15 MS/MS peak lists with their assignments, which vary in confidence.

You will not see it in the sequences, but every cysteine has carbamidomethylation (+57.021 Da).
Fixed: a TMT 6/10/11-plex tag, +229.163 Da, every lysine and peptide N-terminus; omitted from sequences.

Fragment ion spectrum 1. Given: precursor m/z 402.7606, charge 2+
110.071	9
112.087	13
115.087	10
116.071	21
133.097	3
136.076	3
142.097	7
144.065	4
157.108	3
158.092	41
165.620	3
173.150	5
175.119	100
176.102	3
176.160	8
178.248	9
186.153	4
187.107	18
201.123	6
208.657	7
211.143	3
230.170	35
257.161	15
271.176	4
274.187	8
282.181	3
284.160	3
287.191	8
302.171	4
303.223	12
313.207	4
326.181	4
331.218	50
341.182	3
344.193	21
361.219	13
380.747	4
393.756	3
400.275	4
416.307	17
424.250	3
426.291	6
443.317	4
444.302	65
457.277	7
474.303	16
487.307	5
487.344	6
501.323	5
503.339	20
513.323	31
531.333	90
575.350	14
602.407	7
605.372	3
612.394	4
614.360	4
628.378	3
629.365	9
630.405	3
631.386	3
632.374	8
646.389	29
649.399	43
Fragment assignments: nothing assigned
Interpretation: no peptide assigned
Measured neutral mass: 803.507 Da

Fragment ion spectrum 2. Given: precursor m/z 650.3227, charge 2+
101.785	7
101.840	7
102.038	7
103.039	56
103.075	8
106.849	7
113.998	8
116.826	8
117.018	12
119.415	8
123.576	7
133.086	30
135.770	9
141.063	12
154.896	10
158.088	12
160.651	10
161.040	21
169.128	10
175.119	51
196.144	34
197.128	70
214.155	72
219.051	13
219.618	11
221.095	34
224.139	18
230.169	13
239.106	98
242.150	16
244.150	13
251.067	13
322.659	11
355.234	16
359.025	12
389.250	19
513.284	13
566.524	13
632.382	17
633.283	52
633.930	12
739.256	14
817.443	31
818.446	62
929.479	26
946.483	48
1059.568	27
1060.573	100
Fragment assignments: nothing assigned
Interpretation: no confident match
Measured neutral mass: 1298.631 Da

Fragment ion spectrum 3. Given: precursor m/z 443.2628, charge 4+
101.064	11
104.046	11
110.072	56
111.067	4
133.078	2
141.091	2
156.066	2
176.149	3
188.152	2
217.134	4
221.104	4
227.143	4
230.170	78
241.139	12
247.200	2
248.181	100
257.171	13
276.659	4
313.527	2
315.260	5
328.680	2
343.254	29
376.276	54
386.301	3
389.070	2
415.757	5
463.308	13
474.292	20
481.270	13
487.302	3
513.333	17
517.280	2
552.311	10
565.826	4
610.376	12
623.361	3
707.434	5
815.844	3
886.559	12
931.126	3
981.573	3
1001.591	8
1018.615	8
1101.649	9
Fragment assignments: nothing assigned
Interpretation: unknown
Measured neutral mass: 1769.022 Da

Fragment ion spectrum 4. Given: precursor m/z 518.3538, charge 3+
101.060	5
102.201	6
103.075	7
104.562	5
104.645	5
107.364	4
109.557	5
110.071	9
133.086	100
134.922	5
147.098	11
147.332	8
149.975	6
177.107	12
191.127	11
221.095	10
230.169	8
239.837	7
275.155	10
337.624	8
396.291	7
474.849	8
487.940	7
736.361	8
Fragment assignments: nothing assigned
Interpretation: unidentified
Measured neutral mass: 1552.040 Da

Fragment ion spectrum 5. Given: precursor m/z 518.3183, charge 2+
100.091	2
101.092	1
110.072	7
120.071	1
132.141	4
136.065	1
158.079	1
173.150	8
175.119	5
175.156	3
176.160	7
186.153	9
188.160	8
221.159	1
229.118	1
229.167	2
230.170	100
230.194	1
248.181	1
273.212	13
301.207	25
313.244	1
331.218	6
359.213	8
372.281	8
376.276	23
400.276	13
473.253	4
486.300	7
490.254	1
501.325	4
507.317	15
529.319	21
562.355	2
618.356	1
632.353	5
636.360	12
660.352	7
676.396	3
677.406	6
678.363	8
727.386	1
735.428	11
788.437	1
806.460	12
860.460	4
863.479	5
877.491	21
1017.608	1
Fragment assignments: nothing assigned
Interpretation: no peptide assigned
Measured neutral mass: 1034.622 Da

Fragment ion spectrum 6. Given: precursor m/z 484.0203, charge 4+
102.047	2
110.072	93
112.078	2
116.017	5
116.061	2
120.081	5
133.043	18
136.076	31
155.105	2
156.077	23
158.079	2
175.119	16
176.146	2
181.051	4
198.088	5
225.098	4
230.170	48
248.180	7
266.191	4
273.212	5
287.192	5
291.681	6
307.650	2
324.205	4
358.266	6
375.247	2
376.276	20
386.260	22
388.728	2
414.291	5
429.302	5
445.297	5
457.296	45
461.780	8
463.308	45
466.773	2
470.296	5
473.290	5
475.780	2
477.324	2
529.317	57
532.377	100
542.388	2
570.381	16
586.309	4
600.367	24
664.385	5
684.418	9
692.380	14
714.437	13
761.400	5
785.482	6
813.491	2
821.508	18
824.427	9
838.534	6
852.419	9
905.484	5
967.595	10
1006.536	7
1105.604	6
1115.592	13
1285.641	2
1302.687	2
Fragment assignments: nothing assigned
Interpretation: not identified
Measured neutral mass: 1932.052 Da

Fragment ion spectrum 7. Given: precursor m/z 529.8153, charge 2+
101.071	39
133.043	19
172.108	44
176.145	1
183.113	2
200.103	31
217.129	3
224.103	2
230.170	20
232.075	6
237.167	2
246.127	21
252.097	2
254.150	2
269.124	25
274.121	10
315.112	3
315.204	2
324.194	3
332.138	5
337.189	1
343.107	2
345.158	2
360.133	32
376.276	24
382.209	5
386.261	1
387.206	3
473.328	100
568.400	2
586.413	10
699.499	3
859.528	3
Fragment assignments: nothing assigned
Interpretation: none found
Measured neutral mass: 1057.616 Da

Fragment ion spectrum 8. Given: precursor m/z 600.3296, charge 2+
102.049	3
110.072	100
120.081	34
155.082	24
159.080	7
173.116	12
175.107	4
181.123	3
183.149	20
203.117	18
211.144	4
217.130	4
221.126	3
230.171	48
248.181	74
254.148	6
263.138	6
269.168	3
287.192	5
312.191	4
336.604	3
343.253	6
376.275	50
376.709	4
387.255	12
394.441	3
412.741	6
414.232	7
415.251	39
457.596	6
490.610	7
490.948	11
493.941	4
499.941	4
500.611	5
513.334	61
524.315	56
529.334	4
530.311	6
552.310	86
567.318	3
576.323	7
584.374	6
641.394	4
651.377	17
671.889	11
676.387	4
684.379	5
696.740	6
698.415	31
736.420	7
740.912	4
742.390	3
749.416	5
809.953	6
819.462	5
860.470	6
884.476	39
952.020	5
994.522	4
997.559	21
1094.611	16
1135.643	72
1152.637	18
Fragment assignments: nothing assigned
Interpretation: no confident match
Measured neutral mass: 1198.645 Da

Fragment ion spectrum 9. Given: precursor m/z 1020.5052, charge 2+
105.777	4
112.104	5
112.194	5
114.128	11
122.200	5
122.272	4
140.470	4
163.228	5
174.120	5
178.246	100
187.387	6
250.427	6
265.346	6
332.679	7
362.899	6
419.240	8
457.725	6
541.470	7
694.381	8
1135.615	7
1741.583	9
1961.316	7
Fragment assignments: nothing assigned
Interpretation: unassigned
Measured neutral mass: 2038.996 Da

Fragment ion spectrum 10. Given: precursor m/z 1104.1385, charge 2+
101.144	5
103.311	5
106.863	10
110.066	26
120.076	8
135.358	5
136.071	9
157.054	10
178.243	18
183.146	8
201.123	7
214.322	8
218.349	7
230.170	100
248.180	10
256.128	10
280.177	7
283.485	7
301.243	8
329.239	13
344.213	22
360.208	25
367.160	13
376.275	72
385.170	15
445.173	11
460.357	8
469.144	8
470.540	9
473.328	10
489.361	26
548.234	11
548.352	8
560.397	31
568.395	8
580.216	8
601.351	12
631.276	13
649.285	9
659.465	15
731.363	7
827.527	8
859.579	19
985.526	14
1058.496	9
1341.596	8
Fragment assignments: nothing assigned
Interpretation: unidentified
Measured neutral mass: 2206.262 Da

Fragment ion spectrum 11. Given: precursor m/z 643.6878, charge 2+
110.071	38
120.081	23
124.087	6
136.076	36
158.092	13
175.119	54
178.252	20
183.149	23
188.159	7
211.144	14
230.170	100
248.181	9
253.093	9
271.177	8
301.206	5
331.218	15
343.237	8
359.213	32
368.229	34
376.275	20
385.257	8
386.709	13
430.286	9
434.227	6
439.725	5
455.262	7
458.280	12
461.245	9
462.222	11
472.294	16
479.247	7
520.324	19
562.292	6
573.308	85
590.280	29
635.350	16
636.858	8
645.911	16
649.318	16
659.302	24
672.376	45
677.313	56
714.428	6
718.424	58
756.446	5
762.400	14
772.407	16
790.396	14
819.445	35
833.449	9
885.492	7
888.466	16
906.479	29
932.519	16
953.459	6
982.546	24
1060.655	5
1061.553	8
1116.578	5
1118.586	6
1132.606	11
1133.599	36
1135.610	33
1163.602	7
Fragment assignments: nothing assigned
Interpretation: none found
Measured neutral mass: 1285.361 Da

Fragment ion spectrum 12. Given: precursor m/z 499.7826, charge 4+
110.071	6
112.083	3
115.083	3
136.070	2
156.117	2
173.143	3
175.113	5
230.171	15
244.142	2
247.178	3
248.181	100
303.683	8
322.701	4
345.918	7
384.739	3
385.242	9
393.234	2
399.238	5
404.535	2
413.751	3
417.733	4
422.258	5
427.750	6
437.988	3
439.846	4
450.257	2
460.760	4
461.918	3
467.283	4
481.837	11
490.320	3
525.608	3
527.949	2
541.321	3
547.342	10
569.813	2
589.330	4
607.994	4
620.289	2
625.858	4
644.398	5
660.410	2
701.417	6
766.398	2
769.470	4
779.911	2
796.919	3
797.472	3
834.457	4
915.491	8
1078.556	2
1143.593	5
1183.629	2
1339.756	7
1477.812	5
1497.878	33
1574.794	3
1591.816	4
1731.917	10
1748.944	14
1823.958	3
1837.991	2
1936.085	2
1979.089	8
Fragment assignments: nothing assigned
Interpretation: unidentified
Measured neutral mass: 1995.101 Da

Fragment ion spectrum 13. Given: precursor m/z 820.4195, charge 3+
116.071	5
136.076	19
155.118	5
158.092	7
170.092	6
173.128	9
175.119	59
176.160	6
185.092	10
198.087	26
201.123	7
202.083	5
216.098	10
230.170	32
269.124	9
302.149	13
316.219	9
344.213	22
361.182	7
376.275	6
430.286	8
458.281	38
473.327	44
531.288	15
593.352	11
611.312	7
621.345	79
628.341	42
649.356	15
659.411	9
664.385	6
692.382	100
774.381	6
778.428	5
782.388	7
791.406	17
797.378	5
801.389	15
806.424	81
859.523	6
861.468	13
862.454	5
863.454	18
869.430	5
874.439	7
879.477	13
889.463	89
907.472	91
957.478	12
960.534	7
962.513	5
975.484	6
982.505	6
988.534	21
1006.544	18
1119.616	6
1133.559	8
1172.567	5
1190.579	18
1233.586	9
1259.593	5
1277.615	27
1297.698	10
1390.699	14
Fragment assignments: nothing assigned
Interpretation: none found
Measured neutral mass: 2458.237 Da

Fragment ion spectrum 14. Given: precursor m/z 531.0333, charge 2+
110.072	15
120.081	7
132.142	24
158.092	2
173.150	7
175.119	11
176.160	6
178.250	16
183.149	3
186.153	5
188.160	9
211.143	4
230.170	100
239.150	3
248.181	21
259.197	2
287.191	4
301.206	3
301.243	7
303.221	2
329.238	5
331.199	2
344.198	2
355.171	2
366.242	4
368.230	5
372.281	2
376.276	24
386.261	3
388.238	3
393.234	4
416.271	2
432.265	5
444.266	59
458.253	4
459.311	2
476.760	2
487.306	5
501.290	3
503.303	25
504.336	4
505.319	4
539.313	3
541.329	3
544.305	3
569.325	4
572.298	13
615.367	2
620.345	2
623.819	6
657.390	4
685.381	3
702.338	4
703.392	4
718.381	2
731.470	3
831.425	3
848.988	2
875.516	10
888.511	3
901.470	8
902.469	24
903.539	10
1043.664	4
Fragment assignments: nothing assigned
Interpretation: no peptide assigned
Measured neutral mass: 1060.052 Da

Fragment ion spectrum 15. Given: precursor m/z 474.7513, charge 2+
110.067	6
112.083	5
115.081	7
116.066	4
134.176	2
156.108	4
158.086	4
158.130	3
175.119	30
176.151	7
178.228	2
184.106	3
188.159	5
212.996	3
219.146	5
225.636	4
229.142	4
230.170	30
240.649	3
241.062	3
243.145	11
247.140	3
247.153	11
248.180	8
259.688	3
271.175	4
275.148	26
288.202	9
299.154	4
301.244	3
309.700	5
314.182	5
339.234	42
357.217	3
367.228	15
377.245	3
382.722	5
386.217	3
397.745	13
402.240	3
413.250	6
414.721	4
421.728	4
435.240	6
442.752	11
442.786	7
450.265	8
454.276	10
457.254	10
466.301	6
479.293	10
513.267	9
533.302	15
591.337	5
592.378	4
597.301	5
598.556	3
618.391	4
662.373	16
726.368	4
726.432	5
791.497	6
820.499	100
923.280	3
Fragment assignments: nothing assigned
Interpretation: not identified
Measured neutral mass: 947.488 Da

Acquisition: Biological source: Homo sapiens. The study measures time-resolved protein secretion of the hepatocyte cell lines HepG2 and HepaRG after acute-phase stimulation with IL1b or IL6, using short serum-free collection windows over several days. It also tests ADAM and matrix metalloprotease inhibitors, such as TAPI-0, for their effect on cell surface shedding. Samples were multiplexed with TMT labels. Cleavage enzyme: trypsin. Acquisition was done on Q Exactive.